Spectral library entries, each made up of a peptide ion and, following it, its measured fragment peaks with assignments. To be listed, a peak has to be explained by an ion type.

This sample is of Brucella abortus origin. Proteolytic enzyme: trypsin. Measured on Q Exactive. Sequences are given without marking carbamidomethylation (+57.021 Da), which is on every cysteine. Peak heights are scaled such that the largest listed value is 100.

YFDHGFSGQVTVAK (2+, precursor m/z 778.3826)
moz:120.082; relInt:8; annotation:F immonium | moz:129.103; relInt:39; annotation:y1-H2O | moz:130.087; relInt:37; annotation:y1-NH3 | moz:136.077; relInt:42; annotation:Y immonium | moz:147.114; relInt:38; annotation:y1 |
moz:195.089; relInt:11; annotation:int. HG | moz:200.142; relInt:16; annotation:y2-H2O | moz:201.123; relInt:11; annotation:y2-NH3 | moz:218.151; relInt:94; annotation:y2 | moz:225.099; relInt:15; annotation:int. DH-CO |
moz:253.093; relInt:33; annotation:int. DH | moz:283.145; relInt:38; annotation:a2 | moz:317.220; relInt:37; annotation:y3 | moz:418.268; relInt:57; annotation:y4 | moz:520.222; relInt:13; annotation:b9++ |
moz:535.228; relInt:17; annotation:a4 | moz:563.228; relInt:31; annotation:b4 | moz:565.800; relInt:78; annotation:y11++ | moz:611.270; relInt:19; annotation:b11-H2O++ | moz:620.269; relInt:47; annotation:b11++ |
moz:623.320; relInt:11; annotation:y12++ | moz:702.415; relInt:11; annotation:y7 | moz:739.322; relInt:11; annotation:a6 | moz:767.318; relInt:16; annotation:b6 | moz:789.450; relInt:19; annotation:y8 |
moz:836.336; relInt:12; annotation:b7-H2O | moz:854.342; relInt:13; annotation:b7 | moz:936.515; relInt:19; annotation:y9 | moz:993.543; relInt:100; annotation:y10 | moz:1039.431; relInt:71; annotation:b9 |
moz:1130.588; relInt:11; annotation:y11 | moz:1138.498; relInt:37; annotation:b10 | moz:1221.523; relInt:67; annotation:b11-H2O | moz:1239.552; relInt:34; annotation:b11 | moz:1245.619; relInt:12; annotation:y12 |
moz:1310.613; relInt:11; annotation:a12 | moz:1338.605; relInt:11; annotation:b12 | moz:1409.644; relInt:17; annotation:b13
Reliability: confident

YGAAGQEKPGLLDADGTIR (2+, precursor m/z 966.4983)
moz:136.076; relInt:2; annotation:Y immonium | moz:175.120; relInt:7; annotation:y1 | moz:186.088; relInt:3; annotation:int. GQ | moz:221.093; relInt:5; annotation:b2 | moz:240.135; relInt:6; annotation:int. EK-H2O |
moz:257.125; relInt:5; annotation:int. AGQ | moz:258.147; relInt:1; annotation:int. EK | moz:292.130; relInt:9; annotation:b3 | moz:315.133; relInt:4; annotation:int. GQE | moz:328.160; relInt:1; annotation:int. AAGQ |
moz:363.167; relInt:5; annotation:b4 | moz:386.167; relInt:3; annotation:int. AGQE | moz:392.193; relInt:2; annotation:a5 | moz:420.190; relInt:2; annotation:b5 | moz:446.273; relInt:34; annotation:y4 |
moz:531.221; relInt:5; annotation:b6-NH3 | moz:548.247; relInt:5; annotation:b6 | moz:561.304; relInt:1; annotation:y5 | moz:628.361; relInt:3; annotation:y12++ | moz:632.339; relInt:18; annotation:y6 |
moz:659.281; relInt:1; annotation:b7-H2O | moz:660.266; relInt:4; annotation:b7-NH3 | moz:677.292; relInt:7; annotation:b7 | moz:747.366; relInt:6; annotation:y7 | moz:748.382; relInt:3; annotation:y14-NH3++ |
moz:785.420; relInt:5; annotation:y15++ | moz:787.370; relInt:1; annotation:b8-H2O | moz:788.362; relInt:2; annotation:b8-NH3 | moz:805.384; relInt:12; annotation:b8 | moz:820.939; relInt:4; annotation:y16++ |
moz:856.453; relInt:3; annotation:y17++ | moz:856.961; relInt:4; annotation:y17++ isotope | moz:860.452; relInt:8; annotation:y8 | moz:884.965; relInt:3; annotation:y18++ | moz:957.501; relInt:6; annotation:parent-H2O++ |
moz:957.993; relInt:12; annotation:parent-NH3++ | moz:1030.555; relInt:7; annotation:y10 | moz:1109.595; relInt:4; annotation:y11-H2O | moz:1127.608; relInt:100; annotation:y11 | moz:1255.702; relInt:15; annotation:y12 |
moz:1300.648; relInt:5; annotation:b13 | moz:1384.751; relInt:9; annotation:y13 | moz:1486.731; relInt:7; annotation:b15 | moz:1569.816; relInt:4; annotation:y15
Reliability: confident

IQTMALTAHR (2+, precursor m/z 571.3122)
moz:158.093; relInt:4; annotation:y1-NH3 | moz:175.119; relInt:40; annotation:y1 | moz:214.155; relInt:3; annotation:a2 | moz:225.123; relInt:10; annotation:b2-NH3 | moz:233.096; relInt:2; annotation:int. TM |
moz:242.151; relInt:23; annotation:b2 | moz:312.178; relInt:2; annotation:y2 | moz:325.188; relInt:7; annotation:b3-H2O | moz:343.198; relInt:10; annotation:b3 | moz:383.214; relInt:7; annotation:y3 |
moz:484.266; relInt:19; annotation:y4 | moz:505.767; relInt:3; annotation:y9-H2O++ | moz:506.259; relInt:4; annotation:y9-NH3++ | moz:597.348; relInt:18; annotation:y5 | moz:668.386; relInt:31; annotation:y6 |
moz:799.426; relInt:25; annotation:y7 | moz:882.457; relInt:7; annotation:y8-H2O | moz:883.448; relInt:4; annotation:y8-NH3 | moz:900.475; relInt:100; annotation:y8 | moz:1011.511; relInt:13; annotation:y9-NH3 |
moz:1028.523; relInt:3; annotation:y9
Reliability: confident

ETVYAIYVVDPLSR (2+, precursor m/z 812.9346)
moz:136.076; relInt:10; annotation:Y immonium | moz:175.120; relInt:21; annotation:y1 | moz:213.088; relInt:20; annotation:b2-H2O | moz:312.157; relInt:11; annotation:b3-H2O | moz:330.166; relInt:8; annotation:b3 |
moz:455.268; relInt:7; annotation:y4-NH3 | moz:472.290; relInt:100; annotation:y4 | moz:475.216; relInt:6; annotation:b4-H2O | moz:546.254; relInt:8; annotation:b5-H2O | moz:587.312; relInt:21; annotation:y5 |
moz:686.383; relInt:12; annotation:y6 | moz:785.452; relInt:22; annotation:y7 | moz:948.513; relInt:60; annotation:y8 | moz:1061.601; relInt:36; annotation:y9 | moz:1132.634; relInt:26; annotation:y10 |
moz:1295.689; relInt:10; annotation:y11
Reliability: confident